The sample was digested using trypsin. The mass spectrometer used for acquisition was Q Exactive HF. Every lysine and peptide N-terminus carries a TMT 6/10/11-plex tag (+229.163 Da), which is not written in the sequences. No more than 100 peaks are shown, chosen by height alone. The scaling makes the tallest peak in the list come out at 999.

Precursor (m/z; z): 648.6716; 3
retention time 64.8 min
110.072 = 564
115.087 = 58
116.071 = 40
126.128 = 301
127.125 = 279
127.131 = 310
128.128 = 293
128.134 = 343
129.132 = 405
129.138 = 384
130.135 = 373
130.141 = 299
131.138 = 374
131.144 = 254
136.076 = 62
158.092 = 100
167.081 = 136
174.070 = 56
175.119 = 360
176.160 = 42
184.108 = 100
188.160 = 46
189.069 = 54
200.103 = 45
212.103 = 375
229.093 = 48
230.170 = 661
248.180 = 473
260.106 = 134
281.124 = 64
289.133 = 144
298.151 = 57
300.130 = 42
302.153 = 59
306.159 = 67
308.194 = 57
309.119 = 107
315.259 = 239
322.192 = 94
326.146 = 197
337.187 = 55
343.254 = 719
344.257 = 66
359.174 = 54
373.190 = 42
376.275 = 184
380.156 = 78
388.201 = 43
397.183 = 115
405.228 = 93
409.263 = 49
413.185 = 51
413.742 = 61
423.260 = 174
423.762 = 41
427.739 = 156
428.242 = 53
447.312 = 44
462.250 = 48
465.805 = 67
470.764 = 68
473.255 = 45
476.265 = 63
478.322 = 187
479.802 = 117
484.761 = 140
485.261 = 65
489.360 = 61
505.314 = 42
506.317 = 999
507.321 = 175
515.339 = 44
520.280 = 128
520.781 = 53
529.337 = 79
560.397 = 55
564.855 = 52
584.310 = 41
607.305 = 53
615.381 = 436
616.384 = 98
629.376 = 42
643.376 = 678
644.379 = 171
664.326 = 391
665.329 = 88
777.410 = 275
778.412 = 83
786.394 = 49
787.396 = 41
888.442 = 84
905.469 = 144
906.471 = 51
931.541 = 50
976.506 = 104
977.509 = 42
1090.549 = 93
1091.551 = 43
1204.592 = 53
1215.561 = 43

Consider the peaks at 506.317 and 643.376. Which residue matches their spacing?
Gap of 137.059 observed, consistent with residue mass 137.059 for histidine (H).

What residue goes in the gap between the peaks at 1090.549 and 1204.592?
They sit 114.043 apart, and that matches asparagine (N) (residue mass 114.043).

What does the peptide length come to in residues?
The peptide is 15 residues long.

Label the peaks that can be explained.
175.12	y1 +R
306.16	y2 +M
405.23	y3 +V
476.27	y4 +A
607.31	y5 +M
664.33	y6 +G
777.41	y7 +L
905.47	y8 +Q
976.51	y9 +A
1090.55	y10 +N
1204.59	y11 +N
343.25	b1 +L
506.32	b2 +Y
643.38	b3 +H
322.19	b3^2
427.74	b5^2 +PN
484.76	b6^2 +N
520.28	b7^2 +A
584.31	b8^2 +Q
158.09	y1-17
289.13	y2-17
388.20	y3-17
888.44	y8-17
315.26	a1
478.32	a2
615.38	a3
184.11	int PN-28
189.07	int GM
200.10	int AQ
212.10	int PN
229.09	int NN
260.11	int GMA
300.13	int NNA
302.15	int LGM
326.15	int PNN
359.17	int GMAV
373.19	int LGMA
397.18	int PNNA
110.07	H immonium
136.08	Y immonium
230.17	whole tag
126.13	tag reporter
127.13	tag reporter
127.13	tag reporter
128.13	tag reporter
128.13	tag reporter
129.13	tag reporter
129.14	tag reporter
130.14	tag reporter
130.14	tag reporter
131.14	tag reporter
131.14	tag reporter
344.26	b1 iso1
428.24	b5^2 iso1
485.26	b6^2 iso1
507.32	b2 iso1
520.78	b7^2 iso1
616.38	a3 iso1
644.38	b3 iso1
665.33	y6 iso1
778.41	y7 iso1
906.47	y8 iso1
977.51	y9 iso1
1091.55	y10 iso1

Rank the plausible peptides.
1) LYHPNNAQLGMAVMR: 99%

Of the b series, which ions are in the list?
b1, b2, b3, b5, b6, b7 and b8.

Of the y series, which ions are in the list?
y1, y2, y3, y4, y5, y6, y7, y8, y9, y10 and y11.

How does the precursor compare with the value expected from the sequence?
m/z calculated: 648.6764. Resulting error: -7.3 ppm.